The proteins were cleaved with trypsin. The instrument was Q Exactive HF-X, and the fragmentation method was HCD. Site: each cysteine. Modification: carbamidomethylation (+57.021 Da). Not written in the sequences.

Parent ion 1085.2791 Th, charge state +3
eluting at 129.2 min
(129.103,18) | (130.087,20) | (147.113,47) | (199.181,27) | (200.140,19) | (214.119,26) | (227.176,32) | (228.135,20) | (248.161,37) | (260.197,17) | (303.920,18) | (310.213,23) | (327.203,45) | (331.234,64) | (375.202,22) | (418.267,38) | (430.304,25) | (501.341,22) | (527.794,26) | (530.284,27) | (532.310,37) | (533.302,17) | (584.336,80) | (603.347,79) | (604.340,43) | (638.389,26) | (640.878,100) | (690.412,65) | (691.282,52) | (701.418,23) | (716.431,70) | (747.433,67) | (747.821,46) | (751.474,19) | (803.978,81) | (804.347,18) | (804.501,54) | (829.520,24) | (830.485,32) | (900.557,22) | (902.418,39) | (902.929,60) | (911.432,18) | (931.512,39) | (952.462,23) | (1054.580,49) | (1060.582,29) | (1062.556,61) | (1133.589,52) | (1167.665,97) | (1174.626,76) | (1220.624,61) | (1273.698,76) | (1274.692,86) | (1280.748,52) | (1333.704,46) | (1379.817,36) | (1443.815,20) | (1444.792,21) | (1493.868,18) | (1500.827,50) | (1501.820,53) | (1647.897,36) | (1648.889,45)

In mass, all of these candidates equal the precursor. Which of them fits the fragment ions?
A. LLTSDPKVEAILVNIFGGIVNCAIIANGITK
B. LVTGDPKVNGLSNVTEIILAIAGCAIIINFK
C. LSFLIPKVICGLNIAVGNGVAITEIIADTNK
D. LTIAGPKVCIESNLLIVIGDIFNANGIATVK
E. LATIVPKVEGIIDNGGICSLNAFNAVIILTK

A, LLTSDPKVEAILVNIFGGIVNCAIIANGITK.

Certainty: 99%
Annotated peaks:
129.103: y1-H2O
130.087: y1-NH3
147.113: y1
199.181: a2
200.140: internal-NI-CO
214.119: internal-VN
227.176: b2
228.135: internal-NI
248.161: y2
310.213: b3-H2O
327.203: internal-LVN
375.202: internal-NIF
418.267: y4
527.794: b10++
530.284: b5
532.310: y5
584.336: b11++
603.347: y6
638.389: internal-PKVEAI
640.878: b12++
690.412: b13++
716.431: y7
747.433: b14++
803.978: b15++
829.520: y8
900.557: y9
1054.580: b10
1060.582: y10
1167.665: b11
1174.626: y11
1273.698: y12
1274.692: y12 isotope
1280.748: b12
1379.817: b13
1493.868: b14
1500.827: y15
1501.820: y15 isotope
1647.897: y16
1648.889: y16 isotope